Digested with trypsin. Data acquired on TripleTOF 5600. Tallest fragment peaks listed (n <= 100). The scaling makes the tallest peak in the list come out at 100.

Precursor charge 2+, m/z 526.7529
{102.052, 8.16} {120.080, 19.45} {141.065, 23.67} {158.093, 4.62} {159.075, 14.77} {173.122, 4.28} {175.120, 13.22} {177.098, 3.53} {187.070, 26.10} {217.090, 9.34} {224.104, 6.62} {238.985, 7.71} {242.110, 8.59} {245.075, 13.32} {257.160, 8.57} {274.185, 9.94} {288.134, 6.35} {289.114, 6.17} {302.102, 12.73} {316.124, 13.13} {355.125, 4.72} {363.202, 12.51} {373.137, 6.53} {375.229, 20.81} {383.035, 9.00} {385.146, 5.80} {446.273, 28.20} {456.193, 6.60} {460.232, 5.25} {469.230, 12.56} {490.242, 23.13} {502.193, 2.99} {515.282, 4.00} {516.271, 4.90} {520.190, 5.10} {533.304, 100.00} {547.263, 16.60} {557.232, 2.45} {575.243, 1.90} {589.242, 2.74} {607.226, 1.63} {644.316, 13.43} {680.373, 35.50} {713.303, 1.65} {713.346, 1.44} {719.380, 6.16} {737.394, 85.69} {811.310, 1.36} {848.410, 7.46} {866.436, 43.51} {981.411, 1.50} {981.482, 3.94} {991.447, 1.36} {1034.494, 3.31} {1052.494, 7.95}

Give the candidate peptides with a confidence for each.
{"ADEGFSATVR": 0.99}

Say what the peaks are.
m/z 533.304: y5
m/z 737.394: y7
m/z 866.436: y8
m/z 680.373: y6
m/z 446.273: y4
m/z 187.070: b2
m/z 375.229: y3
m/z 120.080: imm. F
m/z 159.075: a2
m/z 245.075: internal DE
m/z 175.120: y1
m/z 274.185: y2
m/z 257.160: y2-NH3
m/z 1052.494: precursor
m/z 848.410: y8-H2O
m/z 373.137: b4
m/z 719.380: y7-H2O
m/z 516.271: y5-NH3
m/z 355.125: b4-H2O
m/z 158.093: y1-NH3
m/z 981.482: y9
m/z 502.193: b5-H2O
m/z 607.226: b6

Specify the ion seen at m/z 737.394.
The peak at m/z 737.394 is y7: the last 7 residues (GFSATVR), charge 1+.

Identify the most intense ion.
The ion at m/z 533.304 is y5, corresponding to the last 5 residues (SATVR), charge 1+.

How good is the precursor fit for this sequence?
Taking 526.7540 as the calculated m/z, the error equals -2.1 ppm.

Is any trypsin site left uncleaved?
The peptide contains none.